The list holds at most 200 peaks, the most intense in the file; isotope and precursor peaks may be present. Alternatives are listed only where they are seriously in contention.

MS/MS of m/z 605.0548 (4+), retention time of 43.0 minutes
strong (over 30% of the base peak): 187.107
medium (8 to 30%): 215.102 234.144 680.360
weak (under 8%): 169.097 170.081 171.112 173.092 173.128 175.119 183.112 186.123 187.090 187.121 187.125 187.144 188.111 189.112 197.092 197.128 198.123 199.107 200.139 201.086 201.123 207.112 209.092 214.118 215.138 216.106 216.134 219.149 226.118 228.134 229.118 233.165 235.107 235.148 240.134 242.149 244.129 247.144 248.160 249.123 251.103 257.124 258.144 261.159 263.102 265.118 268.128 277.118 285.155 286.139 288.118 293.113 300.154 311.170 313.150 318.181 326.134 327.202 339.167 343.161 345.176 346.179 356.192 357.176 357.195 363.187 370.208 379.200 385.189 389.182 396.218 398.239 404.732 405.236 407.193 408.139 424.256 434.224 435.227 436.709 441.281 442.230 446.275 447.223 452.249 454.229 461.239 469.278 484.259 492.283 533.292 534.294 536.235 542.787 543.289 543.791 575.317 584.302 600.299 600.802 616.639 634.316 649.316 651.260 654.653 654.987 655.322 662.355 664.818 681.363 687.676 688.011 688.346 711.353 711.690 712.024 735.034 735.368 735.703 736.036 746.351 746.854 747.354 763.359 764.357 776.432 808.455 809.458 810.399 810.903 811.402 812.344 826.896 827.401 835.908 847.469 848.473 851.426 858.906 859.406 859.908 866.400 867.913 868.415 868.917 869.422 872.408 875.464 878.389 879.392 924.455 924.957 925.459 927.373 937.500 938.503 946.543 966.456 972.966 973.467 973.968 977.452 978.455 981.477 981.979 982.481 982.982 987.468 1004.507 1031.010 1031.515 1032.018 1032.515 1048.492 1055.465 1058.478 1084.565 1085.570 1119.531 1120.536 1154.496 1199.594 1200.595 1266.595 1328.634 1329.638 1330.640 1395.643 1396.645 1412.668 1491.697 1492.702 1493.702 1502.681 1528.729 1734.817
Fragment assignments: y2 +SK 234.144, y3 +E 363.187, y4 +A 434.224, y5 +V 533.292, y6 +F 680.360, y7 +K 808.455, y7^2+ 404.732, y8 +E 937.500, y9 +F 1084.565, y9^2+ 542.787, y10 +D 1199.594, y10^2+ 600.299, y11 +E 1328.634, y11^2+ 664.818, y12 +Y 1491.697, y12^2+ 746.351, y13^2+ +K 810.399, y14 +D 1734.817, y14^2+ 867.913, y15^2+ +I 924.455, y15^3+ 616.639, y16^2+ +N 981.477, y16^3+ 654.653, y17^2+ +V 1031.010, y17^3+ 687.676, y18^3+ +A 711.353, y19^3+ +A 735.034, b2 +DV 215.102, b3 +A 286.139, b4 +A 357.176, y2-H2O 216.134, y3-H2O 345.176, y3-H2O^2+ 173.092, y6-H2O 662.355, y7-NH3^2+ 396.218, y14-H2O^2+ 858.906, y14-NH3^2+ 859.406, y16-NH3^2+ 972.966, b2-H2O 197.092, b3-H2O 268.128, b4-H2O 339.167, a2 187.107, a3 258.144, internal-VA 171.112, internal-VN-CO 186.123, internal-NI-CO 200.139, internal-AE 201.086, internal-ID-CO 201.123, internal-VN 214.118, internal-FV-CO 219.149, internal-NI 228.134, internal-ID 229.118, internal-DF-CO 235.107, internal-VAA 242.149, internal-DK 244.129, internal-FV 247.144, internal-FE-CO 249.123, internal-DF 263.102, internal-YE-CO 265.118, internal-FE 277.118, internal-AVN 285.155, internal-AES 288.118, internal-YE 293.113, internal-VAE 300.154, internal-FVA 318.181, internal-VNI 327.202, internal-NID 343.161, internal-AAVN 356.192, internal-AVNI 398.239, internal-DKY 407.193, internal-YED 408.139, internal-VNID 442.230, internal-KFVA 446.275, internal-FVAE 447.223, internal-DKYE 536.235, b2 isotope 216.106, y2 isotope 235.148, y3-H2O isotope 346.179, internal-AAVN isotope 357.195, y7^2+ isotope 405.236, y4 isotope 435.227, y5 isotope 534.294, y9^2+ isotope 543.289, y9^2+ 2nd isotope 543.791, y10^2+ isotope 600.802, y16^3+ isotope 654.987, y16^3+ 2nd isotope 655.322, y6 isotope 681.363, y17^3+ isotope 688.011, y17^3+ 2nd isotope 688.346, y18^3+ isotope 711.690, y18^3+ 2nd isotope 712.024, y19^3+ isotope 735.368, y19^3+ 2nd isotope 735.703, y19^3+ 3rd isotope 736.036, y12^2+ isotope 746.854, y12^2+ 2nd isotope 747.354, y7 isotope 809.458, y13^2+ isotope 810.903, y13^2+ 2nd isotope 811.402, y14-NH3^2+ isotope 859.908, y14^2+ isotope 868.415, y14^2+ 2nd isotope 868.917, y14^2+ 3rd isotope 869.422, y15^2+ isotope 924.957, y15^2+ 2nd isotope 925.459, y8 isotope 938.503, y16-NH3^2+ isotope 973.467, y16-NH3^2+ 2nd isotope 973.968, y16^2+ isotope 981.979, y16^2+ 2nd isotope 982.481, y16^2+ 3rd isotope 982.982, y17^2+ isotope 1031.515, y17^2+ 2nd isotope 1032.018, y17^2+ 3rd isotope 1032.515, y9 isotope 1085.570, y10 isotope 1200.595, y11 isotope 1329.638, y11 2nd isotope 1330.640, y12 isotope 1492.702, y12 2nd isotope 1493.702
Leading candidate: DVAAVNIDKYEDFEKFVAESK
Reliability: 0.99
Could also be: none close
Chemical formula: C109H165N25O37
Error: +4.2 ppm
Intensity explained: 80%
Bond coverage: 18 of 20
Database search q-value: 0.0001
Source protein: Malonyl CoA-acyl carrier protein transacylase (fabD, A0AAQ2U903)
Taxon: Roseburia intestinalis

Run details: Species sampled: Roseburia intestinalis L1-82. The sample: strain: L1-82; genome: PRJNA30005; medium: YCFA with 0.5% glucose; time: mid-exponential phase. Peptides were generated by digestion with trypsin. Fragment spectra were generated by HCD and measured on Q Exactive.